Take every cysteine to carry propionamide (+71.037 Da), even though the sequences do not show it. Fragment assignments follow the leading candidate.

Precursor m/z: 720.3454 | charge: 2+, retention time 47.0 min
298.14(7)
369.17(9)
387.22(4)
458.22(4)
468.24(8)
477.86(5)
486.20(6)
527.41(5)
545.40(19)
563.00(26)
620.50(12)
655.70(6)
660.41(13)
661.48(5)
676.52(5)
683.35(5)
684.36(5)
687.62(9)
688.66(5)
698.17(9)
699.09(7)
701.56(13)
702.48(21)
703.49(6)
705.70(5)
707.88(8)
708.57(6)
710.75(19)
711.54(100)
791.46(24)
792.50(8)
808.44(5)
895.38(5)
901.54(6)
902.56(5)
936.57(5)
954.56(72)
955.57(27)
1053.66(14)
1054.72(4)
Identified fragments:
m/z 298.14: b3-H2O
m/z 369.17: b4-H2O
m/z 387.22: b4
m/z 458.22: a5
m/z 468.24: b5-H2O
m/z 477.86: y7²⁺
m/z 486.20: b5
m/z 545.40: y4
m/z 563.00: y9²⁺
m/z 620.50: y10²⁺
m/z 660.41: y5
m/z 661.48: y5+i
m/z 711.54: precursor-H2O²⁺
m/z 791.46: y6
m/z 792.50: y6+i
m/z 895.38: b8
m/z 936.57: y7-H2O
m/z 954.56: y7
m/z 955.57: y7+i
m/z 1053.66: y8
m/z 1054.72: y8+i
Sequence: EADAVYMDELRK
Chance of being right: 99%
Modified residues: none | Molecular formula: C61H98N16O22S | Theoretical neutral mass: 1438.6762 Da | Error: +0.0 ppm | Bonds covered: 7 of 11 | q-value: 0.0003 | Protein match: GMP synthase [glutamine-hydrolyzing] (guaA, Q18CT8) | Position in protein: 412-423 | Taxon: Clostridioides difficile | Stretches of unproven order: E1-A2, E9-K12

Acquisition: In terms of species, the sample is from Clostridioides difficile 630. The study establishes 15N metabolic labeling for relative protein quantification in Clostridioides difficile 630Δerm. Cytosolic proteomes of cells grown in complex medium (BHI) and two minimal media (CDMM, CDCM), harvested in late exponential and early stationary phase in biological triplicates, were spiked with a 15N-labelled heavy standard and compared with label-free quantification (NSAF, LFQ). Conditions of this sample: strain: 630Δerm; material: cells; extract: cytosolic protein fraction; medium: brain heart infusion (BHI) complex medium; time: late exponential phase; internal standard: 15N-labelled cells grown on 15N-CDCM. Protease used: trypsin. The instrument in this experiment was LTQ Orbitrap Velos; ions were fragmented by CID. Low-resolution MS/MS; allow 0.5 m/z on fragment masses.